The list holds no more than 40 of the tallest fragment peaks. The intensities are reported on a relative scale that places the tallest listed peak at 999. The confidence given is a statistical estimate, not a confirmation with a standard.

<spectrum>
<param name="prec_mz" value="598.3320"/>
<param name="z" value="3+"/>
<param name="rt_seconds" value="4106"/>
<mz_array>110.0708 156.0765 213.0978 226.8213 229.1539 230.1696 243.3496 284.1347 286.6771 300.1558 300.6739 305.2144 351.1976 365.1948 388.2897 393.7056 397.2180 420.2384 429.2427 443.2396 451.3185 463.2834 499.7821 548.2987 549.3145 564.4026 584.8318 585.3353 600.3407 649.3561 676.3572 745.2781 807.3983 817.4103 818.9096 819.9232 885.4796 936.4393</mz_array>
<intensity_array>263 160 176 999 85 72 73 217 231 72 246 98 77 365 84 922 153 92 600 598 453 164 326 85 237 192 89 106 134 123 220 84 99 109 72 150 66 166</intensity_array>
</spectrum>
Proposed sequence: (tmtpro)-ASHEGVLVAEVIAGH - 99%
Modified residues: a TMTpro tag on the N-terminus
Molecular formula: C73[13C]7H130N20[15N]2O24
Precursor error: -3.5 ppm
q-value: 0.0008
From protein: Dihydrolipoyl dehydrogenase (pdhD, Q6MPR7)
Position in protein: 323-337
Specificity: one end was not made by the enzyme
Residues the ladder does not order: A1-S2
Matched peaks: 110.0708 immonium H, 156.0765 y1, 213.0978 y2, 284.1347 y3, 300.1558 VAE internal, 300.6739 b3^2+, 305.2144 intact tag, 365.1948 b4^2+, 393.7056 b5^2+, 397.2180 y4, 443.2396 b6^2+, 463.2834 b2, 499.7821 b7^2+, 549.3145 b8^2+, 584.8318 b9^2+, 585.3353 b9^2+ isotope, 600.3407 b3, 649.3561 b10^2+, 885.4796 b6

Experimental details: Digestion was done with trypsin. Acquisition instrument: Orbitrap Fusion Lumos.